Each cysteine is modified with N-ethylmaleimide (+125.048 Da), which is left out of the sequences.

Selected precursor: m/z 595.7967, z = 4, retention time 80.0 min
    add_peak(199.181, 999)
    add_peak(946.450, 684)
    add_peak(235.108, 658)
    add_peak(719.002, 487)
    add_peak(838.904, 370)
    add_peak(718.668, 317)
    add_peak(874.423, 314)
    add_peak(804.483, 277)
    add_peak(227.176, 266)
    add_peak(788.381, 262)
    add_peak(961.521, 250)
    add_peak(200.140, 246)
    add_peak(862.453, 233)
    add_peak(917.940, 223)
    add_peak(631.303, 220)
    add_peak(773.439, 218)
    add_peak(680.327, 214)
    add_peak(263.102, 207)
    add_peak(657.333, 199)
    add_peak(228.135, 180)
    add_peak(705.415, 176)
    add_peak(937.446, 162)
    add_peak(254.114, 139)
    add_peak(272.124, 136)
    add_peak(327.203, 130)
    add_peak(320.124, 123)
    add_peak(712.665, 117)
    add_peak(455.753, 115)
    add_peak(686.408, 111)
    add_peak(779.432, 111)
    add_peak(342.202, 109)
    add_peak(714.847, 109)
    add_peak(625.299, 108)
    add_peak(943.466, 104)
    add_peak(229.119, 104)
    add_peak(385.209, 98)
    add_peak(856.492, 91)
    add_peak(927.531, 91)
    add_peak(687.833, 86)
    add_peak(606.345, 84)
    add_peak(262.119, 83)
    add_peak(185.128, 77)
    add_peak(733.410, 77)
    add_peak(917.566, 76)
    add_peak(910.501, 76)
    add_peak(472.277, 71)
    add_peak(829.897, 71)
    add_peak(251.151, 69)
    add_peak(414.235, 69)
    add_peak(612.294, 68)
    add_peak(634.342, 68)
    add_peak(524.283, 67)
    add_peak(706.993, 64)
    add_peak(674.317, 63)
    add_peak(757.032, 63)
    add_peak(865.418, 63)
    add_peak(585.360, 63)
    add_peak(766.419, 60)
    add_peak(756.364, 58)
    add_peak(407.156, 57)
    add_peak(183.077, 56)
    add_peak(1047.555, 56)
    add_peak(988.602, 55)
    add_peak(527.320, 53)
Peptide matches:
1. LIDFGSATFDHEHHSTIVSTR[Label:13C(6)15N(4)] 0.99
PTMs: a heavy SILAC label on R21
Molecular formula: C98[13C]6H156N26[15N]4O34
Calculated monoisotopic mass: 2379.1483 Da
Precursor mass error: +3.9 ppm
Matched intensity: 67%
Backbone bonds with an ion: 17 of 20
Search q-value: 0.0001
Precursor neutral mass: 2379.158 Da
Order not fixed by the main ion series: H11-E12, V18-T20
Fragment assignments:
ion	m/z
y1	185.128
a2	199.181
b2	227.176
int(ID)	229.119
int(DF-CO)	235.108
int(DF)	263.102
int(DFG)	320.124
b3	342.202
int(DFGS)	407.156
y8^2	455.753
y4	472.277
y9^2	524.283
y5	585.360
y16^3	612.294
y17^3	631.303
y11^2	657.333
y18^3	680.327
y6	686.408
y12^2	714.847
y19^3	718.668
y19^3 iso1	719.002
y20^3	756.364
y7	773.439
y13^2	788.381
y14-H2O^2	829.897
y14^2	838.904
y15-H2O^2	865.418
y15^2	874.423
y8	910.501
y16^2	917.940
y17-H2O^2	937.446
y17^2	946.450
y9	1047.555

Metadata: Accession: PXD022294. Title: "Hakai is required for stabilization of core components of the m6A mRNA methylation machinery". The origin of the sample is Drosophila melanogaster. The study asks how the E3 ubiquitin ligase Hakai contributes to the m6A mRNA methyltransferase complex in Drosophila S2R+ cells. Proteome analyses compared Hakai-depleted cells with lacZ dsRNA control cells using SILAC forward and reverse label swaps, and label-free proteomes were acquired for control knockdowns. The sample: strain: S2R+; material: cells; silac mix: Hakai knockdown (heavy) vs lacZ control knockdown (light), forward. The protease here was trypsin. Peptides were fragmented with HCD and the spectra were recorded on Q Exactive Plus.